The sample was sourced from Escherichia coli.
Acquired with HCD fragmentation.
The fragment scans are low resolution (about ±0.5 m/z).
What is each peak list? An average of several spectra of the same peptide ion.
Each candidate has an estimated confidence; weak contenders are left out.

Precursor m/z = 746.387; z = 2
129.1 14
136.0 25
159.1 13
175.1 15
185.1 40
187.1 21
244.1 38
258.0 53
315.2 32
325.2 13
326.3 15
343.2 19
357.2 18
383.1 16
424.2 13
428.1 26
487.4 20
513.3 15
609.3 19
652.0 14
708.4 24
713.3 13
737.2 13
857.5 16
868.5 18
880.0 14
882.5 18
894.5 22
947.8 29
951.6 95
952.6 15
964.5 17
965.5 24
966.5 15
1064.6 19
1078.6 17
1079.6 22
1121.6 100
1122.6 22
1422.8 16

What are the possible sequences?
{"ADALGLGWVYMAPK": "confident, 99%"}

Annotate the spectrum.
| m/z | ion |
|---|---|
| 129.1 | y1-H2O |
| 136.0 | imm Y |
| 187.1 | b2 |
| 244.1 | y2 |
| 258.0 | b3 |
| 315.2 | y3 |
| 343.2 | a4 |
| 428.1 | b5 |
| 513.3 | a6 |
| 609.3 | y5 |
| 708.4 | y6 |
| 737.2 | precursor-H2O^2+ |
| 894.5 | y7 |
| 951.6 | y8 |
| 952.6 | y8 isotope |
| 1064.6 | y9 |
| 1121.6 | y10 |
| 1122.6 | y10 isotope |

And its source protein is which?
D-alanyl-D-alanine-carboxypeptidase/endopeptidase AmpH (ampH, P0AD70), residues 305 to 318.

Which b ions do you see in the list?
b2, b3 and b5.

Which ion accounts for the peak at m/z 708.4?
Peak m/z 708.4 -> y6: the last 6 residues (VYMAPK), charge 1+.

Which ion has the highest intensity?
m/z 1121.6 corresponds to y10, i.e. the last 10 residues (GLGWVYMAPK), charge 1+.